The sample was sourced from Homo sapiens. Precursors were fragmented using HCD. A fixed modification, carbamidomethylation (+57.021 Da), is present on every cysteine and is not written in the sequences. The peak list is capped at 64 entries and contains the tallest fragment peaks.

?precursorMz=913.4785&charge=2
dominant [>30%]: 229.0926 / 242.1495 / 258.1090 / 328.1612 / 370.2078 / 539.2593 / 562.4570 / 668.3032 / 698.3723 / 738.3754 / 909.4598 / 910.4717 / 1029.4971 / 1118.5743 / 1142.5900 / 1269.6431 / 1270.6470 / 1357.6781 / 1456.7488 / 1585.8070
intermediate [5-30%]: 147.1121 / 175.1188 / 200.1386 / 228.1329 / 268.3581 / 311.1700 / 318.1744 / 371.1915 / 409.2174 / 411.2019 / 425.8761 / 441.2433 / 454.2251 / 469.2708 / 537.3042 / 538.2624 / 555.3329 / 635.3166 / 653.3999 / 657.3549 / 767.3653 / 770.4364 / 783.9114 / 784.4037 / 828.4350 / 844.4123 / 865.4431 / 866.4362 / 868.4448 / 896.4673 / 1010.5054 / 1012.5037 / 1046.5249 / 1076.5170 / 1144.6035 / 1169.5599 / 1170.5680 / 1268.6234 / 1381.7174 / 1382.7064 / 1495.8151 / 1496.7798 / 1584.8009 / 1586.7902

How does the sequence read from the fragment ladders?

The 2+ precursor at m/z 913.4785 corresponds to a neutral mass of 1824.942 Da.

y series (read from the C-terminus; start 19.018, water plus a proton):
y1 175.1188: +156.1010 = R
y3 409.2174: +234.0986 = a mass that would fit A + Y, or F + S, or H + P
y4 538.2624: +129.0450 = E
y6 738.3754: +200.1130 = a mass that would fit L/I + S, or T + V
y7 866.4362: +128.0608 = Q
y8 1029.4971: +163.0609 = Y
y9 1142.5900: +113.0929 = L/I
y10 1270.6470: +128.0570 = Q
y11 1357.6781: +87.0311 = S
y12 1456.7488: +99.0707 = V
y13 1584.8009: +128.0521 = Q
Spacing between the final y ion and MH+: 241.15 = a mass that would fit L/I + Q

The b ions, taken from the N-terminus, build up from a proton (1.007):
b2 242.1495: +241.1422 = a mass that would fit L/I + Q
b3 370.2078: +128.0583 = Q
b4 469.2708: +99.0630 = V

That gives {241.1422}QVSQLYQ{200.1130}E{234.0986}R; these steps do not settle the rest. L is written for L/I.

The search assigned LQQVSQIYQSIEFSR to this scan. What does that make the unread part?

The gap of 241.1422 is LQ, calculated 241.143.
The gap of 200.1130 is SI, calculated 200.116.
The gap of 234.0986 is FS, calculated 234.100.
Total: 1824.937 Da calculated, 1824.942 Da from the precursor.

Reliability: 0.99
Fragment matches:
m/z 175.12: y1
m/z 242.15: b2
m/z 370.21: b3
m/z 409.22: y3
m/z 469.27: b4
m/z 538.26: y4
m/z 738.38: y6
m/z 783.91: y13-H2O²⁺
m/z 866.44: y7
m/z 1029.50: y8
m/z 1142.59: y9
m/z 1270.65: y10
m/z 1357.68: y11
m/z 1456.75: y12
m/z 1584.80: y13
m/z 1585.81: y13 iso1